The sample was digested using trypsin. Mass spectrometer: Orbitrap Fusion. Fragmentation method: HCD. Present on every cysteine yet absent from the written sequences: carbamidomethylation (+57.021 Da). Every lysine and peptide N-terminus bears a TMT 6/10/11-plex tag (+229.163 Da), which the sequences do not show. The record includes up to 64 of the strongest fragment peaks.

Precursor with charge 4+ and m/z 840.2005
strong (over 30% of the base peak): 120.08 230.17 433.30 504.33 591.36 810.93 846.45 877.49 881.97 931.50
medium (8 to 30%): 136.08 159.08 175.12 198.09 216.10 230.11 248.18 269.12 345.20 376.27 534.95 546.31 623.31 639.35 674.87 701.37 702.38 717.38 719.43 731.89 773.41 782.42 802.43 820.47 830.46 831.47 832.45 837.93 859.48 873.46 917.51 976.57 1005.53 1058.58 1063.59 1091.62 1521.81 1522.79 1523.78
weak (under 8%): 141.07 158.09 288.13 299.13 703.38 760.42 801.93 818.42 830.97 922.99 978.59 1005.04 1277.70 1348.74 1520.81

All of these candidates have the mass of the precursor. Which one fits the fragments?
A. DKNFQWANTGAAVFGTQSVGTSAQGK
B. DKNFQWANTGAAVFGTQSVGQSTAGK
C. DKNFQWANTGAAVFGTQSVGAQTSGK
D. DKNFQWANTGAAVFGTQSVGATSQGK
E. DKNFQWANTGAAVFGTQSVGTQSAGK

DKNFQWANTGAAVFGTQSVGTQSAGK, listed as E. Matched b and y fragment ions: 22 for A, 22 for B, 21 for C, 21 for D and 24 for E.

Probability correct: 99%
Fragment annotation:
- 881.97: b12^2+
- 846.45: b11^2+
- 591.36: y4
- 433.30: y2
- 877.49: y7
- 230.17: cleaved tag
- 931.50: b13^2+
- 120.08: immonium F
- 810.93: b10^2+
- 504.33: y3
- 674.87: b7^2+
- 376.27: y1
- 731.89: b8^2+
- 782.42: b9^2+
- 546.31: b5^2+
- 719.43: y5
- 639.35: b6^2+
- 1063.59: y9
- 873.46: b12-NH3^2+
- 859.48: y7-H2O
- 345.20: b1
- 820.47: y6
- 198.09: int(NT-H2O)
- 230.11: int(TQ)
- 1091.62: b5
- 976.57: y8
- 802.43: b10-H2O^2+ isotope
- 159.08: int(TG)
- 216.10: int(NT)
- 773.41: b9-H2O^2+
- 1005.53: y19^2+
- 837.93: b11-NH3^2+
- 1348.74: b7
- 1277.70: b6
- 141.07: int(TG-H2O)
- 922.99: b13-NH3^2+
- 801.93: b10-H2O^2+
- 1005.04: b14^2+